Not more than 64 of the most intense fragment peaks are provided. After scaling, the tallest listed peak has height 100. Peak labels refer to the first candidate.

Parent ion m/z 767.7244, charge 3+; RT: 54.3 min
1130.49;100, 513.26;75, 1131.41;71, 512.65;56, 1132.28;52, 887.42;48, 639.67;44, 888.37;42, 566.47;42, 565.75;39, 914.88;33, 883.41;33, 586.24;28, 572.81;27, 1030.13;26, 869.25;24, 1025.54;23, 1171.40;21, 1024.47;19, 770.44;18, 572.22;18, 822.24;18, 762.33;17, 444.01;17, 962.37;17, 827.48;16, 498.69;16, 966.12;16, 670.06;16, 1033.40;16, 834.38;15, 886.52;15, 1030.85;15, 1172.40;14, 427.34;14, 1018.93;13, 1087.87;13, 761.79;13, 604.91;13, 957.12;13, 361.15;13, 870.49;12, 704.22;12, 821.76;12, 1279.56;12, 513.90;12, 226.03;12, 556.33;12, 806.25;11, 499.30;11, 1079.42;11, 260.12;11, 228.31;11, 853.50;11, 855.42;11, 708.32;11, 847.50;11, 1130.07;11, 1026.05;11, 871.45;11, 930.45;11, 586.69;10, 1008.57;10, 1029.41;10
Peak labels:
226.03,b2-H2O
260.12,y2
361.15,y3
512.65,b9(2+)
565.75,y10(2+)
572.22,y15(3+)
586.24,b10(2+)
639.67,y11(2+)
704.22,y6
708.32,y12(2+)
761.79,p-H2O(3+)
887.42,b8
914.88,b16(2+)
962.37,y8
1024.47,b9
1029.41,y18(2+)
1033.40,y9
1130.49,y10
1131.41,y10+i
1171.40,b10
1172.40,b10+i
Proposed peptides:
1. KDENTVTVHFPAEEETLTIK, 99%
Modified residues: none | Formula: C101H161N25O36 | Calculated mass: 2300.1536 Da | Precursor mass error: -1.0 ppm | Explained intensity: 43% | Backbone bonds with an ion: 11 of 19 | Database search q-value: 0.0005 | Neutral mass: 2300.151 Da

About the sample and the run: Organism of origin: Arabidopsis thaliana. Conditions of this sample: genotype: DCS6 overexpression (YFP tag); treatment: immunoprecipitation bait DCS6 (YFP tag). The sample was digested using trypsin. Fragmentation: HCD; instrument: Orbitrap Fusion. Fragment m/z values are accurate only to about 0.5.